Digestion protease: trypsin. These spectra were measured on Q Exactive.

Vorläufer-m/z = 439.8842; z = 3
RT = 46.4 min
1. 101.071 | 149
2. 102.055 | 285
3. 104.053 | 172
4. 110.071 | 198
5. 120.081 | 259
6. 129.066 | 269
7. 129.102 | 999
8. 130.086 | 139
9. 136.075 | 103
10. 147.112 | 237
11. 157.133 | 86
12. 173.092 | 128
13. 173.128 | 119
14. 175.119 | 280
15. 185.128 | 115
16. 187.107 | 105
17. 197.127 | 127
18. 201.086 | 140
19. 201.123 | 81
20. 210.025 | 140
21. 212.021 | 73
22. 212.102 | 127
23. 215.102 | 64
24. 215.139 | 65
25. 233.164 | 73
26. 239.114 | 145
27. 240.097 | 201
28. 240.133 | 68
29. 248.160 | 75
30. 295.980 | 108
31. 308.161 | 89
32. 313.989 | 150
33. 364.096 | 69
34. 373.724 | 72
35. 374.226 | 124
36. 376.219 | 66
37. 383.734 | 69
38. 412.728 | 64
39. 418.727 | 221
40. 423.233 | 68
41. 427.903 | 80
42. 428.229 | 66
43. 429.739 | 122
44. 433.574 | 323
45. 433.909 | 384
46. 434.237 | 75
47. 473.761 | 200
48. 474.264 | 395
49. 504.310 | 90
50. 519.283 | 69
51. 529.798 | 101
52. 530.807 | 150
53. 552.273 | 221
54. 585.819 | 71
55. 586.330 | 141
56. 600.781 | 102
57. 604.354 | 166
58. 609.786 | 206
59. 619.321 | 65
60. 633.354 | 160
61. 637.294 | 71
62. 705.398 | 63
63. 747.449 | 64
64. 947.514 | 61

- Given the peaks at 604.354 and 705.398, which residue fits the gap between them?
  The separation is 101.044, consistent with threonine (T) at residue mass 101.048.

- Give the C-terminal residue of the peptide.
  Arginine, symbol R.

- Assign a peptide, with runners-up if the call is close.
    VDTC(+57.02)HTPFGKR 99%

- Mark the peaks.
  110.07 [immonium H], 120.08 [immonium F], 175.12 [y1], 187.11 [a2], 215.10 [b2], 412.73 [y7-H2O²⁺], 552.27 [y9²⁺], 600.78 [y10-H2O²⁺], 604.35 [y5], 609.79 [y10²⁺], 705.40 [y6]